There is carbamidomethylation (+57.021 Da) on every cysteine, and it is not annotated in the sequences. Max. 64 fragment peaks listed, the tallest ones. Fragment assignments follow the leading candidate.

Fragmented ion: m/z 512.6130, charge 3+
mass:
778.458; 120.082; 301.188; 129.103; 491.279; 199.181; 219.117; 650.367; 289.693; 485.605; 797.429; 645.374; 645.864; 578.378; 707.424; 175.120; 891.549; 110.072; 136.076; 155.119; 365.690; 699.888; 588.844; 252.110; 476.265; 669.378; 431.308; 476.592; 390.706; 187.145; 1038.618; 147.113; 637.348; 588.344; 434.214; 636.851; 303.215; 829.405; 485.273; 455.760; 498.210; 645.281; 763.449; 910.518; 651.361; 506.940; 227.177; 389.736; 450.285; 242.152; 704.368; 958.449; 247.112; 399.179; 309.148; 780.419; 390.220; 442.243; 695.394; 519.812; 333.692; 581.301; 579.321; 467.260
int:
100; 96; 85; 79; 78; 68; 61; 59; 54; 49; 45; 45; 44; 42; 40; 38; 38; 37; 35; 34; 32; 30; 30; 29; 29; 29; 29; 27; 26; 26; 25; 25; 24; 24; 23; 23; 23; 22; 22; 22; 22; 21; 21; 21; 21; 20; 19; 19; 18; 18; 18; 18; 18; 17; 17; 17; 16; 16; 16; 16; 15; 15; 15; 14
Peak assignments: y1 +K 147.11; y2 +R 303.22; y3 +K 431.31; y4 +F 578.38; y4++ 289.69; y5 +E 707.42; y6 +A 778.46; y6++ 389.74; y7 +I 891.55; y8 +F 1038.62; y8++ 519.81; y9++ +H 588.34; b2 +M[+15.9949]V 247.11; b4 +NH 498.21; b5 +F 645.28; b7 +IA 829.41; b8 +E 958.45; y1-H2O 129.10; y10-NH3++ 636.85; b4-CH4SO 434.21; a2 219.12; precursor-CH4SO+++ 491.28; precursor-NH3+++ 506.94; int NHF 399.18; immonium H 110.07; immonium F 120.08; y9++ isotope 588.84; y10-NH3++ isotope 637.35
Proposed peptide: M[+15.9949]VNHFIAEFKRK (confidence 99%)
Calculated mass: 1534.8079 Da | Explained intensity: 49% | Protein: Heat shock cognate 71 kDa protein (HSPA8, P11142) | Residues: 237-248 | Observed mass: 1534.817 Da

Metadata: Sample from Homo sapiens. The proteins underwent trypsin digestion. Fragmentation = HCD.